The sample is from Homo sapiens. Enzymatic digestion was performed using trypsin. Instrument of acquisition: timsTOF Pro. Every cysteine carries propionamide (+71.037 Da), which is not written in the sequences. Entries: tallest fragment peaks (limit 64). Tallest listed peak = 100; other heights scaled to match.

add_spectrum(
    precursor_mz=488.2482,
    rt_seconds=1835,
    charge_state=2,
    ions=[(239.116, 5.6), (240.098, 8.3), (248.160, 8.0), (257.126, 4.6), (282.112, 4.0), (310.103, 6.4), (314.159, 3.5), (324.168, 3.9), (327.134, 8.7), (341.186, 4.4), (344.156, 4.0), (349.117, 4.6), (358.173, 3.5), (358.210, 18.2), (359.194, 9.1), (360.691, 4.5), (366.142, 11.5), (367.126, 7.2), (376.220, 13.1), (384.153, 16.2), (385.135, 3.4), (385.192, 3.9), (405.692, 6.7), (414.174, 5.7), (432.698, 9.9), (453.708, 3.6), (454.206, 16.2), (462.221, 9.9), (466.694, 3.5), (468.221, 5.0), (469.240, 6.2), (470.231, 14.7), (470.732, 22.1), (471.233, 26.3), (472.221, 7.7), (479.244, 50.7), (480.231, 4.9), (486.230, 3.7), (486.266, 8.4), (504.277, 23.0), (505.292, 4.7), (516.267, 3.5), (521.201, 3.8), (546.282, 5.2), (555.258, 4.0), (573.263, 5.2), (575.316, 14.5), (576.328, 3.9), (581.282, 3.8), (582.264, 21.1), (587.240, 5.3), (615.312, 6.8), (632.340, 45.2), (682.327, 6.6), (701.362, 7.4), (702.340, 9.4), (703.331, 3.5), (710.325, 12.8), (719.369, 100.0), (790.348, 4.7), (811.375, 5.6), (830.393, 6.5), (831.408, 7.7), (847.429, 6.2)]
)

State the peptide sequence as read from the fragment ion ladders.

The uncharged mass of the precursor at m/z 488.2482 (2+) is 974.482 Da.

y ions, from the C-terminus, starting at water plus a proton (19.018):
y2 248.160: +229.142 = a gap that fits K + T (order open)
y3 376.220: +128.060 = Q
y4 504.277: +128.057 = Q
y5 575.316: +71.039 = A
y6 632.340: +57.024 = G
y7 719.369: +87.029 = S
y8 847.429: +128.060 = Q
End of the y ladder to MH+: 128.06 = Q

b ladder, starting at 1.007 for a proton, read from the N-terminus:
b2 257.126: +256.119 = possibly Q + Q
b3 344.156: +87.030 = S
b ion 472.221: +128.065 = a gap that fits Q, or A + G (order open)

These singly charged ions give only part of the sequence: QQSGAQQ{229.142}.

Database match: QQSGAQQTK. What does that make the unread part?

- TK: calculated 229.143, observed 229.142
The whole peptide comes to 974.478 Da, against 974.482 measured.

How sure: very strong
Fragment matches:
719.369: y7
479.244: prec-H2O 2+
632.340: y6
504.277: y4
582.264: b6-H2O
358.210: y3-H2O
384.153: b4-NH3
454.206: b5-H2O
575.316: y5
376.220: y3
710.325: b7-H2O
702.340: y7-NH3
359.194: y3-NH3
327.134: b3-NH3
486.266: y4-H2O
240.098: b2-NH3
248.160: y2
472.221: b5
701.362: y7-H2O
615.312: y6-NH3
830.393: y8-NH3
847.429: y8
811.375: b8-H2O
239.116: b2-H2O
257.126: b2
344.156: b3
358.173: internal QQT